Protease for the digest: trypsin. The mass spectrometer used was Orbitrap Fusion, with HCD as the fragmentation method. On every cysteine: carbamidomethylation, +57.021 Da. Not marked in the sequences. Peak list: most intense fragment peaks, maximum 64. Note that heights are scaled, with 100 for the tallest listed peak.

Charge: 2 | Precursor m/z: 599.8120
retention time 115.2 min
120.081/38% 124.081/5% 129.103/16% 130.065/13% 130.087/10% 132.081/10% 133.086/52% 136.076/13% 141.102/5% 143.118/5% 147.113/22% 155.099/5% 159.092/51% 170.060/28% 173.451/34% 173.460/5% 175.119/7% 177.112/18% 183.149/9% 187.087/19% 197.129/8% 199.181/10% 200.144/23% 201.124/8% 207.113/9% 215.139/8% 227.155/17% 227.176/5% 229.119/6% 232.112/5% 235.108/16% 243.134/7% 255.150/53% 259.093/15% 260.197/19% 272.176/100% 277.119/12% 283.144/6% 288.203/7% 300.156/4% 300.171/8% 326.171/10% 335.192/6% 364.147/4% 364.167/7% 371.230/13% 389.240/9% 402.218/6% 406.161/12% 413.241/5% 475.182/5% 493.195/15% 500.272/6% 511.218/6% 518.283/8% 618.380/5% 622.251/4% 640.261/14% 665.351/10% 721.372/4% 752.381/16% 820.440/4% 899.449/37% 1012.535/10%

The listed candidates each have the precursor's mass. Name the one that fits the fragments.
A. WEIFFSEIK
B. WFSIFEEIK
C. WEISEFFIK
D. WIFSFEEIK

Choice D, WIFSFEEIK. Matched b and y ions per candidate: 4 for A, 6 for B, 3 for C and 9 for D.

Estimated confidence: very high, 99%
Fragment ions: 147.11 y1 +K, 260.20 y2 +I, 389.24 y3 +E, 518.28 y4 +E, 665.35 y5 +F, 752.38 y6 +S, 899.45 y7 +F, 1012.54 y8 +I, 300.17 b2 +WI, 129.10 y1-H2O, 130.09 y1-NH3, 371.23 y3-H2O, 500.27 y4-H2O, 272.18 a2, 406.16 int. FEE, 493.20 int. SFEE, 511.22 int. FSFE, 120.08 imm. F, 159.09 imm. W